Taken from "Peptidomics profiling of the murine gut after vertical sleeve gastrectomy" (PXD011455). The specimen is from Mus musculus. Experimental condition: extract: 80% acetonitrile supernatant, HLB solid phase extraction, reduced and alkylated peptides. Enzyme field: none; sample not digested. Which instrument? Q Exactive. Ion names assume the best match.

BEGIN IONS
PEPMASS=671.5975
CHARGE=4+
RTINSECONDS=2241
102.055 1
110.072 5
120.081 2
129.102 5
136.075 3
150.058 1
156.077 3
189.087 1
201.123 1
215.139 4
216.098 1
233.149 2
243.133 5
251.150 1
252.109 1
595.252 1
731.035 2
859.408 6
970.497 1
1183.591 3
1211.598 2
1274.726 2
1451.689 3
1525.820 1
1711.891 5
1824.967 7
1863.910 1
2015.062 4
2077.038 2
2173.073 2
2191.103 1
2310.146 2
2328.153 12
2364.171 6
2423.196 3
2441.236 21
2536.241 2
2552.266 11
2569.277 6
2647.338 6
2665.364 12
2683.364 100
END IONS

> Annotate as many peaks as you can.
- p+, 2683.364
- y(21)+, 2441.236
- y(20)+, 2328.153
- b(22)+, 2552.266
- y(16)+, 1824.967
- b(7)+, 859.408
- b(20)+, 2364.171
- immonium H, 110.072
- y(15)+, 1711.891
- b(2)+, 243.133
- a(2)+, 215.139
- y(18)+, 2077.038
- y(20)-H2O+, 2310.146
- y(11)+, 1274.726
- y(19)-H2O+, 2173.073
- immonium F, 120.081
- y(19)+++, 731.035
- y(2)+, 233.149
- y(17)++, 970.497
- y(19)+, 2191.103
- immonium E, 102.055
- y(13)+, 1525.820

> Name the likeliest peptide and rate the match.
IELHNHDLGENHHLRVSFSKSTI
Est. probability: 99%
Could also be: none

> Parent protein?
Polypyrimidine tract-binding protein 3 (Ptbp3, Q8BHD7), residues 501 to 523; the same sequence is also encoded elsewhere (other genes: 1).